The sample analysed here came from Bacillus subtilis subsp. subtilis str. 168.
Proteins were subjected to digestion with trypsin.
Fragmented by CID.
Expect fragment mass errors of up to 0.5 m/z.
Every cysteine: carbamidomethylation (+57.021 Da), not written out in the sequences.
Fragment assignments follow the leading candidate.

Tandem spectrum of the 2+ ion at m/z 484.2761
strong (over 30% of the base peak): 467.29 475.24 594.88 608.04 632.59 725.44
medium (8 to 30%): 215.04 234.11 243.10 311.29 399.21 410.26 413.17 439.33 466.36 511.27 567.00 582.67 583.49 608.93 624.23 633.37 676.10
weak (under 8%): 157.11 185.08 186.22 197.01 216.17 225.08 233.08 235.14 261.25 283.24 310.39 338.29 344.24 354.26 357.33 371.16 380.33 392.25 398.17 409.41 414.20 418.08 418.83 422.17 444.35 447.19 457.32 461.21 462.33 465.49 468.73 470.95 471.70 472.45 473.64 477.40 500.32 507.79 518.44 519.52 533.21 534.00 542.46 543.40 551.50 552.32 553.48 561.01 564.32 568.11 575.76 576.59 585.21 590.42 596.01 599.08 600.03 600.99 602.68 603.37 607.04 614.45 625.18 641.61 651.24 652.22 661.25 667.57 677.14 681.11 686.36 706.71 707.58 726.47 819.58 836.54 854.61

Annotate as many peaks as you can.
y2+ +EL at 261.25; y3+ +H at 398.17; y4+ +I at 511.27; y5+ +L at 624.23; y6+ +T at 725.44; b2+ +IE at 243.10; b3+ +T at 344.24; b4+ +L at 457.32; b2-H2O+ at 225.08; b4-H2O+ at 439.33; a2+ at 215.04; parent-H2O++ at 475.24; y5+ isotope at 625.18; y6+ isotope at 726.47

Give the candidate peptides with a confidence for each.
{"IETLIHEL": "99%"}